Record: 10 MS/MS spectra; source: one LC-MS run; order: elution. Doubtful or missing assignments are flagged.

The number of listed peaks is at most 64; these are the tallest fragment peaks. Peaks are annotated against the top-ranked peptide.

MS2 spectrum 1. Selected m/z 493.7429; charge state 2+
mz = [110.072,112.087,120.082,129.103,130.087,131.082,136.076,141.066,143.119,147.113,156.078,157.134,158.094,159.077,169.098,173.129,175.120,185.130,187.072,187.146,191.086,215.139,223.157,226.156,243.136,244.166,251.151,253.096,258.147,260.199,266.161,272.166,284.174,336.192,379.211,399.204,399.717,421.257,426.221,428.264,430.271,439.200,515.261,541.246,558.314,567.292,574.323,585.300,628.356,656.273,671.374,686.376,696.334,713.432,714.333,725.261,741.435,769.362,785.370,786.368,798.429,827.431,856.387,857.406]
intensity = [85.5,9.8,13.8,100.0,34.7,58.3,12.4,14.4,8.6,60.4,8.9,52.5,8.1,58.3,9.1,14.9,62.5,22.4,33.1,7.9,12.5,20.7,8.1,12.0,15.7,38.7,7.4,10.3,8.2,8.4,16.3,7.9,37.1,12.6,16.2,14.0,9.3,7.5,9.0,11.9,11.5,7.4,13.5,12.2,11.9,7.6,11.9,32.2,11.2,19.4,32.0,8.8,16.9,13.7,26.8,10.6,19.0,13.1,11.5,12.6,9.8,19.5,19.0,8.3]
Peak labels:
- y1 +K, 147.113
- y5, 574.323
- y6 +P, 671.374
- y6(2+), 336.192
- b2 +AD, 187.072
- y1-H2O, 129.103
- y1-NH3, 130.087
- y2-H2O, 258.147
- a2, 159.077
Leading candidate: ADEPAVQEK [0.70]; or something else [0.30]

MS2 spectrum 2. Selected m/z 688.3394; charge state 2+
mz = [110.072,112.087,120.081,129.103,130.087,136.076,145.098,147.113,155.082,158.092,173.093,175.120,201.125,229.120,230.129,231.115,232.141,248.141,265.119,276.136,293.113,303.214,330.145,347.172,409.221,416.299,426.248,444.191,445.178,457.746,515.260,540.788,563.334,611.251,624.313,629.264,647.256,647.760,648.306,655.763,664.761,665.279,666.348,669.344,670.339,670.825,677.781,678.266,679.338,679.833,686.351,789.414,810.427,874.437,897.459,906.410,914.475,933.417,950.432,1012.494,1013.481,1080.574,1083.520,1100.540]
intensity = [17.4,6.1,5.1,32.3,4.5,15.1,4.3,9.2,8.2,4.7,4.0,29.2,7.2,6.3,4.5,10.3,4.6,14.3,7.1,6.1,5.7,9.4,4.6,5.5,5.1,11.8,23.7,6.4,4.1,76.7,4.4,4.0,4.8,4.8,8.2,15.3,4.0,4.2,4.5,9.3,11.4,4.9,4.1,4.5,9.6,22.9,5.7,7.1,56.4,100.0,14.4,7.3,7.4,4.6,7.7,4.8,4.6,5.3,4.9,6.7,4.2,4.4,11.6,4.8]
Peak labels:
- y1 +R, 175.120
- y4 +PGP, 426.248
- y9, 914.475
- y9(2+), 457.746
- y10(2+) +D, 515.260
- y11 +A, 1100.540
- y12(2+) +F, 624.313
- b2 +QF, 276.136
- b3 +A, 347.172
- b9, 950.432
- y1-NH3, 158.092
- y4-NH3, 409.221
- y8-NH3, 810.427
- y9-NH3, 897.459
- y10-NH3, 1012.494
- y11-NH3, 1083.520
- b3-NH3, 330.145
- b4-H2O, 444.191
- b4-NH3, 445.178
- b9-NH3, 933.417
- a2, 248.141
- precursor-H2O(2+), 679.338
- precursor-NH3(2+), 679.833
- int(PG), 155.082
- imm. R-NH3, 112.087
- imm. F, 120.081
Leading candidate: QFADSGSTRPGPR [0.95]
PTMs: none
Mass error: +0.2 ppm
Bond coverage: 6 of 12

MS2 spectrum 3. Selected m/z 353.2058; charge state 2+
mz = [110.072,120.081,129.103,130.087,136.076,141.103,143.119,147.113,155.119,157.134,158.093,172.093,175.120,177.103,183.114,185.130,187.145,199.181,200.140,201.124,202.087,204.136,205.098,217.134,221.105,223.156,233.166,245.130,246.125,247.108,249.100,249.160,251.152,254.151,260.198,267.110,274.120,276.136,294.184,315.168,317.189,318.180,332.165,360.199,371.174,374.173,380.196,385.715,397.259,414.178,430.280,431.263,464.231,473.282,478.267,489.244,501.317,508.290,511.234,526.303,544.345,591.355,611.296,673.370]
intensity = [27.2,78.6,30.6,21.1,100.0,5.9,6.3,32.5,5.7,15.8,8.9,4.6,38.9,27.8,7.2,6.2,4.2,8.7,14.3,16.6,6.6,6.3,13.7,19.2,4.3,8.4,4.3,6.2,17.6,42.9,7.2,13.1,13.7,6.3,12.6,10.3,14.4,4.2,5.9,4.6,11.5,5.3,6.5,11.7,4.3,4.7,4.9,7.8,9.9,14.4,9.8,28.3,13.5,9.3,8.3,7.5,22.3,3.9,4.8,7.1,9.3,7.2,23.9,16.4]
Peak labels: none made
Leading candidate: unknown

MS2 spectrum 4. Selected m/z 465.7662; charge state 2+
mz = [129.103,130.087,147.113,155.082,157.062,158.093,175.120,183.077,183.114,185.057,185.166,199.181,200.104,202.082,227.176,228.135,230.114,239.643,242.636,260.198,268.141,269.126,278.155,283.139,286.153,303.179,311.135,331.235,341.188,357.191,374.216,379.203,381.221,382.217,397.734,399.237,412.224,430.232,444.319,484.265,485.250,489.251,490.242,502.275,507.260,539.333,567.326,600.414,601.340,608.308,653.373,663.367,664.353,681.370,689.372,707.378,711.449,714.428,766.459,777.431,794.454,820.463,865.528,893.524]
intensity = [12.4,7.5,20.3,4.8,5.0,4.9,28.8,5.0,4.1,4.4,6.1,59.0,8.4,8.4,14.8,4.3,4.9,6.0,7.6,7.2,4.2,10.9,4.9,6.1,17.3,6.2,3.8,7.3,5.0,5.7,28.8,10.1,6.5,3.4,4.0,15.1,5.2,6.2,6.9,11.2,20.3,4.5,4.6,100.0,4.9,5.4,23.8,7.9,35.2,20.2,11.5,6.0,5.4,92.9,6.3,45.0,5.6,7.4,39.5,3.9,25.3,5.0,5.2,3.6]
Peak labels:
- y1 +K, 147.113
- y2 +L, 260.198
- y3 +A, 331.235
- y4 +L, 444.319
- y6 +GV, 600.414
- y1-H2O, 129.103
- y1-NH3, 130.087
- y7-NH3, 711.449
- b2-H2O, 185.057
Leading candidate: SDQGVLALK [0.85]; or something else [0.15]
PTMs: none
Mass error: -0.4 ppm
Bond coverage: 5 of 8

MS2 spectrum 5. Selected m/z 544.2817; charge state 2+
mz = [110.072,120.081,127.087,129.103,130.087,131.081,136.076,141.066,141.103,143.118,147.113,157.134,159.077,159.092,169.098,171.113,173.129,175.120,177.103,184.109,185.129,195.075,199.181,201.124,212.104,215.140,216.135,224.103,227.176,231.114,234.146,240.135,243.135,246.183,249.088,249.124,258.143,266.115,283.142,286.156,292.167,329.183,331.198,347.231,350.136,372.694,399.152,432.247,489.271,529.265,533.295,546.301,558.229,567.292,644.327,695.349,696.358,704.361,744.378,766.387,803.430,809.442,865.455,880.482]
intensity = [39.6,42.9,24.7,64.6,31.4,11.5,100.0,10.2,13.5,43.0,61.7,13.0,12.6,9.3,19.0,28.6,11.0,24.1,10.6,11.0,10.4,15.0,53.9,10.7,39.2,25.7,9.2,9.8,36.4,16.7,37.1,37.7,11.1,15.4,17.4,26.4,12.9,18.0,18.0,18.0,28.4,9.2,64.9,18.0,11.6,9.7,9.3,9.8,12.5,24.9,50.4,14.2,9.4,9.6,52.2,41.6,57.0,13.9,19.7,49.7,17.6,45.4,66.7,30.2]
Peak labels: none made
Leading candidate: no confident match

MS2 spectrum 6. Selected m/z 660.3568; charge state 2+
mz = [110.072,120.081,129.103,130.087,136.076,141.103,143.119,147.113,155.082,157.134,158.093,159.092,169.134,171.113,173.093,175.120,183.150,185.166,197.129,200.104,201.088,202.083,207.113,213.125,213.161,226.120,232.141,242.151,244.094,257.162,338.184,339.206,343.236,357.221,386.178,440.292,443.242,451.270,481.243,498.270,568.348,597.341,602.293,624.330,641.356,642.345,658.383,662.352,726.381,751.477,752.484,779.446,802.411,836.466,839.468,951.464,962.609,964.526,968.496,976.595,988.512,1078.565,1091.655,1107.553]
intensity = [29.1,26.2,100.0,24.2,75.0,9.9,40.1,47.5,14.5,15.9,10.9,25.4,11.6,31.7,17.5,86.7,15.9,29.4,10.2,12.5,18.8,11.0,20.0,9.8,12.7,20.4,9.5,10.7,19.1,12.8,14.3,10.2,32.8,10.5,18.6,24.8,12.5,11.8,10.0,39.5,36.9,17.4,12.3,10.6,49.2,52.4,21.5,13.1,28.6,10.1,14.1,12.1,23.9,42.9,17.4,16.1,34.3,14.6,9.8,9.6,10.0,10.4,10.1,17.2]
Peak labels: none made
Leading candidate: not identified

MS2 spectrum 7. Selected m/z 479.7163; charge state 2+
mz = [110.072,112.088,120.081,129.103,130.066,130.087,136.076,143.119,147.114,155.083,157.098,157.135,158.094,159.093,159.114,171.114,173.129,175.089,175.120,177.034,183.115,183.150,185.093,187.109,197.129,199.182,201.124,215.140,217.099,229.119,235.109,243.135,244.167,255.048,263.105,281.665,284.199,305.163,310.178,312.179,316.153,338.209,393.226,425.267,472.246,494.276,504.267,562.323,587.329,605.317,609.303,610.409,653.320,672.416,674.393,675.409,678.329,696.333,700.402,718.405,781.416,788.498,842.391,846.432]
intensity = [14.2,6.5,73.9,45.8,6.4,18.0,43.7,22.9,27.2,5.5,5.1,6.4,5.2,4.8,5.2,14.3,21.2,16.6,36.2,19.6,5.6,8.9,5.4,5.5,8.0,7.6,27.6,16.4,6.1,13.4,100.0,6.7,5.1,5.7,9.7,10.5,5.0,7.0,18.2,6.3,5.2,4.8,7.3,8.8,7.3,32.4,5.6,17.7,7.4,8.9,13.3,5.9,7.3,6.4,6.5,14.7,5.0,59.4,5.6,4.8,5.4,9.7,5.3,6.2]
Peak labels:
- y1 +R, 175.120
- y3 +AF, 393.226
- y4 +T, 494.276
- y5 +D, 609.303
- y6 +S, 696.333
- b2 +DF, 263.105
- y1-NH3, 158.094
- y2-NH3, 305.163
- y6-H2O, 678.329
- a2, 235.109
- imm. R-NH3, 112.088
- imm. F, 120.081
Leading candidate: DFSDTAFR [0.90]
PTMs: none
Mass error: -1.2 ppm
Bond coverage: 5 of 7

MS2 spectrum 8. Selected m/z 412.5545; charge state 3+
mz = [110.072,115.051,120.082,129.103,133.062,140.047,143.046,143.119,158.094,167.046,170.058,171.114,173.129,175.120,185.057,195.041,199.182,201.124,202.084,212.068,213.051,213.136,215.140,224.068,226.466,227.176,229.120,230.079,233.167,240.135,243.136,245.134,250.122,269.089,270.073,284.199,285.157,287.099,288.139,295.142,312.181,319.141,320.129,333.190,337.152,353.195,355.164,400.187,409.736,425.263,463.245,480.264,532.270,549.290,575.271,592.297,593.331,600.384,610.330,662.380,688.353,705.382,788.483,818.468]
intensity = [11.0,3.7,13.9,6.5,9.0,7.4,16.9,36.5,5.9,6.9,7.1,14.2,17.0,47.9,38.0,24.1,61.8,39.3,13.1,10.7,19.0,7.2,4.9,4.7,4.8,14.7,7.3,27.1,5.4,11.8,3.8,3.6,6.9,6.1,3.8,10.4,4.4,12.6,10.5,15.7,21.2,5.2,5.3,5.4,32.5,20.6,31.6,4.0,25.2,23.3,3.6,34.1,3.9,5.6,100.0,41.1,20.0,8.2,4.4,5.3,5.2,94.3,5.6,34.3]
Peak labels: none made
Leading candidate: none found

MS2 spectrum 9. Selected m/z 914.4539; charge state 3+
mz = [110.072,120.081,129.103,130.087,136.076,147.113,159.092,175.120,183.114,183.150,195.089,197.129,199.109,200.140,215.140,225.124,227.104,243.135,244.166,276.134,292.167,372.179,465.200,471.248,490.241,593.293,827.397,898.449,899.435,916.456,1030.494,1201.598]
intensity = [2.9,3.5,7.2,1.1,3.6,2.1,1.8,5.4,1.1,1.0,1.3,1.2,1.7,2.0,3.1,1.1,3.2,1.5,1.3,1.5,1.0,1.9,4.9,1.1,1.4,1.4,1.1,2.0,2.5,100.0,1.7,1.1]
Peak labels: none made
Leading candidate: none found

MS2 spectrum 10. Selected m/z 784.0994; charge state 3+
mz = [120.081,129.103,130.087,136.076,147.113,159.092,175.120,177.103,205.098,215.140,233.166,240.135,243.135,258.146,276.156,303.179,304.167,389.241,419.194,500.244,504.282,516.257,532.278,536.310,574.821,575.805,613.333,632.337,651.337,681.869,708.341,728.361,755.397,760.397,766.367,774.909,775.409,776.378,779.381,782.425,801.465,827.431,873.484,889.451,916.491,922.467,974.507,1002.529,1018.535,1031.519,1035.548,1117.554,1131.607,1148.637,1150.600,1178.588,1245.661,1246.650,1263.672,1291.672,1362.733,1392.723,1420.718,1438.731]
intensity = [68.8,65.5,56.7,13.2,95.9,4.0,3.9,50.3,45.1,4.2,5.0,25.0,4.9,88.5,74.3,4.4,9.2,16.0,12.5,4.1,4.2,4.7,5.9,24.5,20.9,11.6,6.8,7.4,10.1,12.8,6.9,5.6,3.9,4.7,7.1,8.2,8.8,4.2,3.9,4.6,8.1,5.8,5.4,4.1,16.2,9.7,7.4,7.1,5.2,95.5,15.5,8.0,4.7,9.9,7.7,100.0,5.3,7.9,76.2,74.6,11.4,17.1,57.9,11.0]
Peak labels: none made
Leading candidate: no reliable match

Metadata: Protein digestion was performed with trypsin. Peptide fragmentation: HCD.